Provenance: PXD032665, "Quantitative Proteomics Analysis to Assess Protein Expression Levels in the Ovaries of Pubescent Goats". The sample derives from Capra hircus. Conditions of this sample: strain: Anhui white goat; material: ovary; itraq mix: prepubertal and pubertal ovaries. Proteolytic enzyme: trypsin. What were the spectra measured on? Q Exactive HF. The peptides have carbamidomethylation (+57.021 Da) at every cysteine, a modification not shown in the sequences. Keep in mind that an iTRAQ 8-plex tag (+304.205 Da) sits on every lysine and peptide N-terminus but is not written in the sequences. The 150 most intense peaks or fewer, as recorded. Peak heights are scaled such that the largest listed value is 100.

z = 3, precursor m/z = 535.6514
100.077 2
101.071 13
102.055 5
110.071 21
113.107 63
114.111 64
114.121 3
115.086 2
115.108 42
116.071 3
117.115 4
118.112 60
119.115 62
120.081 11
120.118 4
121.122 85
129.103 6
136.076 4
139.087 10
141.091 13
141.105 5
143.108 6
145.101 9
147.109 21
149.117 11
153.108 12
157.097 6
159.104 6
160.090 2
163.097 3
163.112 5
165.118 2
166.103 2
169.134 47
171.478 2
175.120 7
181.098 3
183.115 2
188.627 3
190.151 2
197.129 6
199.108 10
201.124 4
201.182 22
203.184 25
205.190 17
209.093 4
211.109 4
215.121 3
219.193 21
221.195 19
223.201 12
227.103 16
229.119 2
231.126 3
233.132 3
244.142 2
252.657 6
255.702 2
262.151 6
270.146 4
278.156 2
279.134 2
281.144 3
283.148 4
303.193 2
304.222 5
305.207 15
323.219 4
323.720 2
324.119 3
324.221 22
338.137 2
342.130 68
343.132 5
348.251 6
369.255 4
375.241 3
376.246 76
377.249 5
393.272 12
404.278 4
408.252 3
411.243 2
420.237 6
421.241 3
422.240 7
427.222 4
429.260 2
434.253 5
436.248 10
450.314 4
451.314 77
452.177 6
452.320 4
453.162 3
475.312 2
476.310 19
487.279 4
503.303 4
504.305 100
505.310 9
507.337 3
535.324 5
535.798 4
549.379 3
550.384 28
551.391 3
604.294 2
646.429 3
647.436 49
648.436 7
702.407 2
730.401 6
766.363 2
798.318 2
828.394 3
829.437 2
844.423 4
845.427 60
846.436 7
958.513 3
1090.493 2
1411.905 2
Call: AQPEDIPVK, 0.99
Modified residues: only the fixed ones | Elemental formula: C58[13C]14H121N17[15N]2O21 | Mass error: -4.4 ppm | Explained intensity: 68% | Backbone bonds with an ion: 7 of 8 | Order not shown by the fragments: P3-E4
Matched peaks: imm Q at 101.071, imm E at 102.055, reporter ion at 113.107, reporter ion at 114.111, reporter ion at 114.121, reporter ion at 115.108, reporter ion at 117.115, reporter ion at 118.112, reporter ion at 119.115, reporter ion at 120.118, reporter ion at 121.122, internal-PV-CO at 169.134, internal-PV at 197.129, internal-PE-CO at 199.108, internal-DI-CO at 201.124, internal-PE at 227.103, internal-DI at 229.119, internal-PED-H2O at 324.119, y3++ at 324.221, internal-PED at 342.130, internal-PED iso1 at 343.132, a1+ at 348.251, b1+ at 376.246, b1+ iso1 at 377.249, y1+ at 451.314, y1+ iso1 at 452.320, a2+ at 476.310, b2-NH3+ at 487.279, b2+ at 504.305, b2+ iso1 at 505.310, y2+ at 550.384, y2+ iso1 at 551.391, y3+ at 647.436, y3+ iso1 at 648.436, a4+ at 702.407, b4+ at 730.401, b5-NH3+ at 828.394, b5+ at 845.427, b5+ iso1 at 846.436, b6+ at 958.513